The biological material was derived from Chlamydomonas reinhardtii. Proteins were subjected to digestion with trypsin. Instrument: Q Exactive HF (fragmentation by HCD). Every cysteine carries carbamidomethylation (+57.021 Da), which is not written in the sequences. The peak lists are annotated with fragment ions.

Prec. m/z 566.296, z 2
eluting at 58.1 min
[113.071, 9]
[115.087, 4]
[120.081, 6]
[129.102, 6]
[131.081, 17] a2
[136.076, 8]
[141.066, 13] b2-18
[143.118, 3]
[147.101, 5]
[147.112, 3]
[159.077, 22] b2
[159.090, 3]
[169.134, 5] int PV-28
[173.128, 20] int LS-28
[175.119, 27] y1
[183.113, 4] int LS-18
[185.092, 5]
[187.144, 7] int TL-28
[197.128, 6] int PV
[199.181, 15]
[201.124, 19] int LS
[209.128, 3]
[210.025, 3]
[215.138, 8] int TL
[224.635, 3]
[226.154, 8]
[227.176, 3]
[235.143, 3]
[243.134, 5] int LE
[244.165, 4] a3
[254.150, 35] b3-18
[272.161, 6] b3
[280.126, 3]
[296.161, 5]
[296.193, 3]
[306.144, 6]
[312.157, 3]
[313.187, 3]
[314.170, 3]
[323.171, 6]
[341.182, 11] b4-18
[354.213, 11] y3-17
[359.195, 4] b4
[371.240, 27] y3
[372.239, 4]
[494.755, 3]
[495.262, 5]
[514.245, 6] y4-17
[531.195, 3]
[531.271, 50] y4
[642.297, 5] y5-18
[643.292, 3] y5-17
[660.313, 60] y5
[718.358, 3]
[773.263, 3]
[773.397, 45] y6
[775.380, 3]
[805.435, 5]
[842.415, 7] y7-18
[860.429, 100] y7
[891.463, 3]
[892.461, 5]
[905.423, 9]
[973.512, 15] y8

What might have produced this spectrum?
GTLSLECPVR (prob. 99%)